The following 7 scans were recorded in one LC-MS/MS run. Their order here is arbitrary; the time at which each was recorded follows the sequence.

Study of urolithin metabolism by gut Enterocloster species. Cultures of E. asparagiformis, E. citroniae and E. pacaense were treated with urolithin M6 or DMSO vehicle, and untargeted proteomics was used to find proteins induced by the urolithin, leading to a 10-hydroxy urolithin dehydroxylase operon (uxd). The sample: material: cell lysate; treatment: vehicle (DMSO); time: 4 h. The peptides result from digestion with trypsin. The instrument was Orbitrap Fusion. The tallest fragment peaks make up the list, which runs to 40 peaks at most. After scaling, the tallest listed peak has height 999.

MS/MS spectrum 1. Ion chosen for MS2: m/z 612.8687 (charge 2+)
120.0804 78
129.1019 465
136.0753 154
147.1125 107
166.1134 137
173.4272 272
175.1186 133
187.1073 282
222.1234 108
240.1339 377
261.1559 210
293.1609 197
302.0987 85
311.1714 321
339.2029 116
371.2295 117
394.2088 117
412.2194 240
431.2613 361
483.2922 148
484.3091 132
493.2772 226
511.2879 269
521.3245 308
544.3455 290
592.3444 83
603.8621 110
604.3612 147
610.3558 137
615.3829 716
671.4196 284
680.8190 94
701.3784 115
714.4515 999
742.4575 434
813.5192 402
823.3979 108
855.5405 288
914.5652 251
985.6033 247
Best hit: [-17.0265]-QKATVVALGLNK (0.99)
Fragment annotation: 147.1125 -> y1, 261.1559 -> y2, 431.2613 -> y4, 544.3455 -> y5, 615.3829 -> y6, 714.4515 -> y7, 813.5192 -> y8, 914.5652 -> y9, 985.6033 -> y10, 240.1339 -> b2, 311.1714 -> b3, 412.2194 -> b4, 511.2879 -> b5, 610.3558 -> b6, 129.1019 -> y1-H2O, 222.1234 -> b2-H2O, 293.1609 -> b3-H2O, 394.2088 -> b4-H2O, 493.2772 -> b5-H2O, 592.3444 -> b6-H2O, 483.2922 -> a5, 603.8621 -> precursor-H2O++, 604.3612 -> precursor-NH3++, 371.2295 -> internal ATVV
Recorded at 82.5 min

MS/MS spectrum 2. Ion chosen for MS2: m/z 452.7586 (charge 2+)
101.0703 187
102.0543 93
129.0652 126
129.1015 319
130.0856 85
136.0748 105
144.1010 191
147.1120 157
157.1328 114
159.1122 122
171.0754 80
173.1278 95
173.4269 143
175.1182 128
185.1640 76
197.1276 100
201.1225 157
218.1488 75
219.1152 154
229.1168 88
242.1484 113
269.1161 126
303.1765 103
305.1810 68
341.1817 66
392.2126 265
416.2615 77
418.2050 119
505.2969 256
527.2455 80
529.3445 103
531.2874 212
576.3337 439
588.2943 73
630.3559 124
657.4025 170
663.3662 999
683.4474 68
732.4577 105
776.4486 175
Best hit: GALSAISSAK (0.99)
Fragment annotation: 147.1120 -> y1, 218.1488 -> y2, 305.1810 -> y3, 392.2126 -> y4, 505.2969 -> y5, 576.3337 -> y6, 663.3662 -> y7, 776.4486 -> y8, 129.0652 -> b2, 242.1484 -> b3, 129.1015 -> y1-H2O, 130.0856 -> y1-NH3, 201.1225 -> y2-NH3, 101.0703 -> a2
Likely interfering peptide: M[+15.9949]VQIIAGR/2 at m/z 452.26, with 175.1182 -> y1, 303.1765 -> y3, 416.2615 -> y4, 529.3445 -> y5, 657.4025 -> y6
Recorded at 56.4 min

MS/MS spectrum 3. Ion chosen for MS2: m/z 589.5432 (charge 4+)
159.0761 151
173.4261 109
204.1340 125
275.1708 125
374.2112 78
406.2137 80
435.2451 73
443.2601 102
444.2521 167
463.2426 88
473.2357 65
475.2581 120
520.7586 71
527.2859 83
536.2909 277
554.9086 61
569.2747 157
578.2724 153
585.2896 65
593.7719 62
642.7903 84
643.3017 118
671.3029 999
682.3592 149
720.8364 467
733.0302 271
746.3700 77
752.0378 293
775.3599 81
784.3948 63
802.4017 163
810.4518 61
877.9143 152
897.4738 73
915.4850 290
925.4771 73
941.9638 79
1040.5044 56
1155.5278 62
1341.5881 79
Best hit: TGSNLKGSGLVGEDDDKLYMAGK (0.99)
Fragment annotation: 204.1340 -> y2, 275.1708 -> y3, 406.2137 -> y4, 569.2747 -> y5, 682.3592 -> y6, 810.4518 -> y7, 925.4771 -> y8, 463.2426 -> y8++, 1040.5044 -> y9, 520.7586 -> y9++, 1155.5278 -> y10, 578.2724 -> y10++, 642.7903 -> y11++, 1341.5881 -> y12, 671.3029 -> y12++, 720.8364 -> y13++, 877.9143 -> y17++, 941.9638 -> y18++, 733.0302 -> y21+++, 752.0378 -> y22+++, 159.0761 -> b2, 473.2357 -> b5, 802.4017 -> b9, 915.4850 -> b10, 536.2909 -> b12++, 784.3948 -> b9-H2O, 897.4738 -> b10-H2O, 527.2859 -> b12-H2O++, 585.2896 -> precursor-NH3++++, 443.2601 -> internal SNLK
Recorded at 75.0 min

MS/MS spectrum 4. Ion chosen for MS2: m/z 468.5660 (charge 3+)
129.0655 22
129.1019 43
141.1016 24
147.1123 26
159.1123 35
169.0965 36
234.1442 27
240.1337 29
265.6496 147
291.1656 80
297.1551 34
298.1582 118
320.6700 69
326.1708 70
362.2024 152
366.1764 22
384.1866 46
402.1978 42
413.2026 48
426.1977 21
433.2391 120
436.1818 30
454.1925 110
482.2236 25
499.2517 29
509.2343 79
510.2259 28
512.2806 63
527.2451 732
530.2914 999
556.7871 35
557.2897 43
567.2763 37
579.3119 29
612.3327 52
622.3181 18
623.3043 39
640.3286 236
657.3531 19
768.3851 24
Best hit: [+42.0106]-M[+15.9949]ELSNLQPAAGSK (0.99)
Fragment annotation: 147.1123 -> y1, 234.1442 -> y2, 291.1656 -> y3, 362.2024 -> y4, 433.2391 -> y5, 530.2914 -> y6, 265.6496 -> y6++, 129.1019 -> y1-H2O, 512.2806 -> y6-H2O, 320.6700 -> y7-H2O++, 129.0655 -> internal AG, 141.1016 -> internal PA-CO, 169.0965 -> internal PA, 240.1337 -> internal PAA, 297.1551 -> internal QPA, 384.1866 -> internal PAAGS
Recorded at 50.9 min

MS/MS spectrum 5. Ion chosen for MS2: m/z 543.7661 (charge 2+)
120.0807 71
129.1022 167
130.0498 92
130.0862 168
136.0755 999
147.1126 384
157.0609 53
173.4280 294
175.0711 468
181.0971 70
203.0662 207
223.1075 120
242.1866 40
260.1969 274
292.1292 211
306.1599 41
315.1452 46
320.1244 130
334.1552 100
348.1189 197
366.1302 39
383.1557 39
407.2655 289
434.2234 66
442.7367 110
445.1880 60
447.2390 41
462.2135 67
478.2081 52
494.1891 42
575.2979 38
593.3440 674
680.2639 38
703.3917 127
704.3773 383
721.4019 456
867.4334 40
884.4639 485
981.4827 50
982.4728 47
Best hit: DSYQWFLK (0.99)
Fragment annotation: 147.1126 -> y1, 260.1969 -> y2, 407.2655 -> y3, 593.3440 -> y4, 721.4019 -> y5, 884.4639 -> y6, 442.7367 -> y6++, 203.0662 -> b2, 366.1302 -> b3, 494.1891 -> b4, 680.2639 -> b5, 129.1022 -> y1-H2O, 130.0862 -> y1-NH3, 242.1866 -> y2-H2O, 704.3773 -> y5-NH3, 867.4334 -> y6-NH3, 434.2234 -> y6-NH3++, 348.1189 -> b3-H2O, 175.0711 -> a2, 292.1292 -> internal YQ, 306.1599 -> internal WF-CO, 315.1452 -> internal QW, 334.1552 -> internal WF, 447.2390 -> internal WFL, 462.2135 -> internal QWF, 478.2081 -> internal YQW, 575.2979 -> internal QWFL, 120.0807 -> Imm-F, 136.0755 -> Imm-Y
Recorded at 113.2 min

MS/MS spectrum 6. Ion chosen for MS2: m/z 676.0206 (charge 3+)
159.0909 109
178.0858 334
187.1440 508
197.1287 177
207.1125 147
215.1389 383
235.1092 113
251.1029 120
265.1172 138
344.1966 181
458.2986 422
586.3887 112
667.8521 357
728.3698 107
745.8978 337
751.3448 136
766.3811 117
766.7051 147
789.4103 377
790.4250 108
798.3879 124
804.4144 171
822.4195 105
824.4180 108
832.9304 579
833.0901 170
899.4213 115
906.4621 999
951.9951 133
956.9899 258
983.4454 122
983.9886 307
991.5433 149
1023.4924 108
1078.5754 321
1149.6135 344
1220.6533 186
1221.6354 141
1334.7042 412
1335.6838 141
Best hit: ITFSSGVNAASEEFKPTLK (0.99)
Fragment annotation: 458.2986 -> y4, 586.3887 -> y5, 991.5433 -> y8, 1078.5754 -> y9, 1149.6135 -> y10, 1220.6533 -> y11, 1334.7042 -> y12, 667.8521 -> y12++, 745.8978 -> y14++, 789.4103 -> y15++, 832.9304 -> y16++, 906.4621 -> y17++, 956.9899 -> y18++, 215.1389 -> b2, 197.1287 -> b2-H2O, 344.1966 -> b3-H2O, 187.1440 -> a2, 207.1125 -> internal FS-CO, 235.1092 -> internal FS
Recorded at 97.8 min

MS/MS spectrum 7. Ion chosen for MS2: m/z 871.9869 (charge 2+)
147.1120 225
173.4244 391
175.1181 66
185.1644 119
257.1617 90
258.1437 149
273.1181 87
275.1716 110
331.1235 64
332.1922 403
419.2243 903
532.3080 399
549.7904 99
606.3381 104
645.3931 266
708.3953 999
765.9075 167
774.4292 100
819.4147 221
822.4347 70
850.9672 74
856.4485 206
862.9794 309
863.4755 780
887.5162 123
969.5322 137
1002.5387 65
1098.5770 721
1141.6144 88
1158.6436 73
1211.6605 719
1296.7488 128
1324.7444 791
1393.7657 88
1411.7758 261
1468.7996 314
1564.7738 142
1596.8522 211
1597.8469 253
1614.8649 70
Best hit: VLDSAVRDLEIISGQK (0.99)
Fragment annotation: 147.1120 -> y1, 275.1716 -> y2, 332.1922 -> y3, 419.2243 -> y4, 532.3080 -> y5, 645.3931 -> y6, 774.4292 -> y7, 887.5162 -> y8, 1002.5387 -> y9, 1158.6436 -> y10, 708.3953 -> y13++, 765.9075 -> y14++, 856.4485 -> b8, 969.5322 -> b9, 1098.5770 -> b10, 549.7904 -> b10++, 1211.6605 -> b11, 606.3381 -> b11++, 1324.7444 -> b12, 1411.7758 -> b13, 1468.7996 -> b14, 1596.8522 -> b15, 257.1617 -> y2-H2O, 258.1437 -> y2-NH3, 1141.6144 -> y10-NH3, 1393.7657 -> b13-H2O, 185.1644 -> a2, 1296.7488 -> a12, 862.9794 -> precursor-H2O++, 863.4755 -> precursor-NH3++, 273.1181 -> internal SGQ, 1597.8469 -> b15 13C
Recorded at 111.1 min